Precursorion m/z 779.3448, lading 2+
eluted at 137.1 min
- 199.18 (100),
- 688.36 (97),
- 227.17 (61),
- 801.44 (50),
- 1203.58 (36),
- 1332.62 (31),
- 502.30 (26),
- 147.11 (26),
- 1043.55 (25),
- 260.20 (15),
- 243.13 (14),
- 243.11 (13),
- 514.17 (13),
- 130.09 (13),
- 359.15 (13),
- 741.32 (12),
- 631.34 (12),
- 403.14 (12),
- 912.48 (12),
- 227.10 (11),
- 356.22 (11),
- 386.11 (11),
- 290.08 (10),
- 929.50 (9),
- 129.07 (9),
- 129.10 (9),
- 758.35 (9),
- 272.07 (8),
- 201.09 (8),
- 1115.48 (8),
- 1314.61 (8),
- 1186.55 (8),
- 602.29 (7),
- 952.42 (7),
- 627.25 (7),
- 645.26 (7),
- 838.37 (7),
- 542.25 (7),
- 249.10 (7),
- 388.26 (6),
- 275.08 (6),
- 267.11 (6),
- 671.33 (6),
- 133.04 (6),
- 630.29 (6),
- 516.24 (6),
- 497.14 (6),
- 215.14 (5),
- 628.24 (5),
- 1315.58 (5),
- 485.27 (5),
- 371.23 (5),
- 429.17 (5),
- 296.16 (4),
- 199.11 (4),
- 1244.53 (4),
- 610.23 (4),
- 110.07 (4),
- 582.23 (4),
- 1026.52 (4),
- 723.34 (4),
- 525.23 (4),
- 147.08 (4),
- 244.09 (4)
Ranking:
* EALEYNGSEFENR 0.90
Calculated monoisotopic mass: 1556.6743 Da | Cleavages seen: 5 of 12 | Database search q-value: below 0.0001 | Observed mass: 1556.675 Da | Order not fixed by the main ion series: E1-A2, G7-R13
Peak assignments: b2 = 201.09 | b3-H2O = 296.16 | y7 = 838.37 | y8 = 952.42 | y9 = 1115.48 | y10 = 1244.53
Another precursor seems to contribute: LLEC[Carbamidomethyl]NQLGENQIK (2+), giving y1 = 147.11 | b2 = 227.17 | y2 = 260.20 | y3 = 388.26 | y4 = 502.30 | b5 = 630.29 | y5 = 631.34 | y6 = 688.36 | b6 = 758.35 | y7 = 801.44 | y8 = 929.50 | y9 = 1043.55 | y10 = 1203.58 | y11 = 1332.62

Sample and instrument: Material from Trichoplax sp. H2 was analysed. Sample conditions: material: whole animals. The sample was digested using trypsin. Spectra were acquired by HCD fragmentation; the instrument was Q Exactive.